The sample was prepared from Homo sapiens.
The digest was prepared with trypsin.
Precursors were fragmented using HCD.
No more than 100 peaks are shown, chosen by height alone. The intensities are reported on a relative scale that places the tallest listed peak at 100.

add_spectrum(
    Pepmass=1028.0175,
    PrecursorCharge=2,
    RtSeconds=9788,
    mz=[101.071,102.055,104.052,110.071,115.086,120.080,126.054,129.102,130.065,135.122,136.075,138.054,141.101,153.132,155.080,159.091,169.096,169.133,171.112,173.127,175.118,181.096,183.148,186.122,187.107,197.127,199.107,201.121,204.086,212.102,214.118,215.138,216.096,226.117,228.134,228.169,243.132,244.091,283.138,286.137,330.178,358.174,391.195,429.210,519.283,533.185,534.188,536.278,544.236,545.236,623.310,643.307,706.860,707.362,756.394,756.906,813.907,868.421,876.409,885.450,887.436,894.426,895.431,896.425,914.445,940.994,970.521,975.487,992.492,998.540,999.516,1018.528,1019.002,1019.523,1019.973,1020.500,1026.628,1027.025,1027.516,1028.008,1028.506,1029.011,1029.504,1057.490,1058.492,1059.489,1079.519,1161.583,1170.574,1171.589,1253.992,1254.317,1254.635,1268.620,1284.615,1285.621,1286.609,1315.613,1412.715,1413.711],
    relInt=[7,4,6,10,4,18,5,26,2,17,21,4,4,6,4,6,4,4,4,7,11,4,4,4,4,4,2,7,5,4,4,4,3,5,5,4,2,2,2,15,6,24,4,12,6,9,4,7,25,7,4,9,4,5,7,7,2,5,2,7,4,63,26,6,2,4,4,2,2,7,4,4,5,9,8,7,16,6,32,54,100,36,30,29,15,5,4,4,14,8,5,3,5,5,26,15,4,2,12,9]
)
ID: [Gln->pyro-Glu]-QFVADVKNLYPSSSPYTR (confident)
Modified residues: cyclisation to pyroglutamate on the N-terminus
Elemental formula: C94H139N23O29
Theoretical neutral mass: 2054.0109 Da
Precursor error: +4.6 ppm
Backbone bonds with an ion: 11 of 17
Measured neutral mass: 2054.020 Da
Order not shown by the fragments: Q1-V3, P11-S13, P15-T17
Assignments: 101.071 Imm-Q | 120.080 Imm-F | 136.075 Imm-Y | 171.112 int. VA | 175.118 y1 | 228.134 int. NL | 228.169 int. VK | 286.137 int. VAD | 330.178 a3 | 358.174 b3 | 391.195 int. NLY | 429.210 b4 | 536.278 y4 | 544.236 b5 | 545.236 b5 iso1 | 623.310 y5 | 643.307 b6 | 706.860 y12 2+ | 707.362 y12 2+ iso1 | 756.394 y13 2+ | 813.907 y14 2+ | 868.421 b8-NH3 | 876.409 y8-H2O | 885.450 b8 | 894.426 y8 | 895.431 y8 iso1 | 998.540 b9 | 1019.002 precursor-H2O 2+ | 1028.008 precursor 2+ | 1028.506 precursor 2+ iso1 | 1029.011 precursor 2+ iso2 | 1029.504 precursor 2+ iso3 | 1057.490 y9 | 1058.492 y9 iso1 | 1059.489 y9 iso2 | 1161.583 b10 | 1170.574 y10 | 1284.615 y11 | 1285.621 y11 iso1 | 1412.715 y12 | 1413.711 y12 iso1